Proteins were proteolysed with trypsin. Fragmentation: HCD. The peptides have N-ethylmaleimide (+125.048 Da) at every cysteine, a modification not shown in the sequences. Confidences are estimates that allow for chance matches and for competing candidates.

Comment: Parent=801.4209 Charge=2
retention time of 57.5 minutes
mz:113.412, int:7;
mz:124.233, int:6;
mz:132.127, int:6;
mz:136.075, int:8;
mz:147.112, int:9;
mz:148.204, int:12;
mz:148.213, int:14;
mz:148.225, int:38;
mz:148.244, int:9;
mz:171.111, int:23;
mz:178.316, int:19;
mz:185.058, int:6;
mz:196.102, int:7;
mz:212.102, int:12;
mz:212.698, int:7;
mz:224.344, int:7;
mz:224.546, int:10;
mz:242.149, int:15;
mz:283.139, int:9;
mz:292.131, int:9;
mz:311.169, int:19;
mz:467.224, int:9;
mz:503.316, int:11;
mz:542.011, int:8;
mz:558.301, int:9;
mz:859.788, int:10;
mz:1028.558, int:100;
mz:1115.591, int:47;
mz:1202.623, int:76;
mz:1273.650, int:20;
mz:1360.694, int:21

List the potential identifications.
VAASASSPEDLAAATLK
Confidence: firm

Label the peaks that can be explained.
y10 1028.558 | y12 1202.623 | y11 1115.591 | b2 171.111 | y14 1360.694 | y13 1273.650 | b4-H2O 311.169 | b3 242.149 | y5 503.316 | y1 147.112 | y11 2+ 558.301

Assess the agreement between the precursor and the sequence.
Theory gives m/z 801.4227; the error is then -2.2 ppm.

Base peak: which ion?
m/z 1028.558 is labelled y10, which refers to the last 10 residues (PEDLAAATLK), charge 1+.

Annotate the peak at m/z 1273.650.
The peak at m/z 1273.650 is the ion y13, which here means the last 13 residues (ASSPEDLAAATLK), charge 1+.

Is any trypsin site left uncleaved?
No missed sites.